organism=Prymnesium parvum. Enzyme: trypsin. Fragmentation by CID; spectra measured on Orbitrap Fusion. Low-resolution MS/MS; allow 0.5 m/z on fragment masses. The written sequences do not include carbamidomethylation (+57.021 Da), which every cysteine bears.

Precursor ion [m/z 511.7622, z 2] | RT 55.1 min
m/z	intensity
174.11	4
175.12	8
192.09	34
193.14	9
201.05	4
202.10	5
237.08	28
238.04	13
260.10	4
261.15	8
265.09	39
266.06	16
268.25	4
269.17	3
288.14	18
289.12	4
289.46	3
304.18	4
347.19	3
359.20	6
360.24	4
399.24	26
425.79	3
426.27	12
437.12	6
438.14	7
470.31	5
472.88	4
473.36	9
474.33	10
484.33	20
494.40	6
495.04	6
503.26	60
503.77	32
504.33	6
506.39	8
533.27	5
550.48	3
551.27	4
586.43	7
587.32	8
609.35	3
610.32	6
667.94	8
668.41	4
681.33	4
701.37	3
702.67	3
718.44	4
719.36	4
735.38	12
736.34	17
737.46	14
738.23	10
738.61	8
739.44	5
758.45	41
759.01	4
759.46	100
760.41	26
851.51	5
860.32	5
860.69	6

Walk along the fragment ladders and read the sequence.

Converting the precursor at m/z 511.7622 (2+) to neutral mass gives 1021.510 Da.

y series, read from the C-terminus, starting from water plus a proton (19.018):
y1 175.12: +156.10 = R
y2 288.14: +113.02 = L/I
y3 359.20: +71.06 = A
y4 473.36: +114.16 = N
y5 586.43: +113.07 = L/I
y6 701.37: +114.94 = D
y7 758.45: +57.08 = G
From the last y ion to the whole peptide (MH+): 264.07 = a gap consistent with T + Y

b ions: N-terminus first, starting mass one proton (1.007):
b2 265.09: +264.08 = a gap consistent with T + Y
b4 437.12: +172.03 = a gap consistent with A + T, or D + G
b ion 735.38: +298.26 = a gap, not read here
From the last b ion up to MH+ less water: 269.13 = a gap consistent with L/I + R

Reading, N- to C-terminus: [gap 264.08]GDLNALR (unresolved stretches are given as masses). Leu and Ile weigh the same, so both are written L.

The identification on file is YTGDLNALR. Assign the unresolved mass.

Gap 264.08 -> YT (264.111)
Calculated mass 1021.519 Da; observed 1021.510 Da.

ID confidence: secure
Annotation: 175.12 is y1 | 237.08 is a2 or y4^2 | 265.09 is b2 | 288.14 is y2 | 304.18 is b3-H2O | 359.20 is y3 | 437.12 is b4 | 473.36 is y4 | 503.26 is parent-H2O^2 | 586.43 is y5 | 701.37 is y6 | 735.38 is b7 | 758.45 is y7